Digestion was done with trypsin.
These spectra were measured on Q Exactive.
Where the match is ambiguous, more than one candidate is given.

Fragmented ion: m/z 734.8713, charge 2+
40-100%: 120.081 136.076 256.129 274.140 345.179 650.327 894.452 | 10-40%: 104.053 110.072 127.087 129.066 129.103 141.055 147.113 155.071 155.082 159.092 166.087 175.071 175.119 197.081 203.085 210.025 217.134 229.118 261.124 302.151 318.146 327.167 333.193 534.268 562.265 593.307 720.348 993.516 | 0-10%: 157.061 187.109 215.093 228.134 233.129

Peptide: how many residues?
Its length is 13 residues.

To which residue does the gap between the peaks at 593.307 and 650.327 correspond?
Observed 57.020, residue mass 57.021, matched to glycine (G).

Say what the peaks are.
147.113 → y1
333.193 → y2
593.307 → y4
650.327 → y5
894.452 → y7
993.516 → y8
175.071 → b2
274.140 → b3
345.179 → b4
129.103 → y1-H2O
157.061 → b2-H2O
256.129 → b3-H2O
327.167 → b4-H2O
127.087 → int GP-CO
155.082 → int GP
187.109 → int SV
203.085 → int AM
233.129 → int PY-CO
261.124 → int PY
302.151 → int VAM
318.146 → int GPY
562.265 → int PFGPY
104.053 → immonium M
120.081 → immonium F
136.076 → immonium Y
159.092 → immonium W

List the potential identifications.
1) SSVAMVPFGPYWK [0.99]

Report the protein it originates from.
2-hydroxyisoflavanone synthase (IFS2, Q9SWR5), residues 117 to 129 (shared; other genes: 3).

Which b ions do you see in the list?
b2, b3 and b4.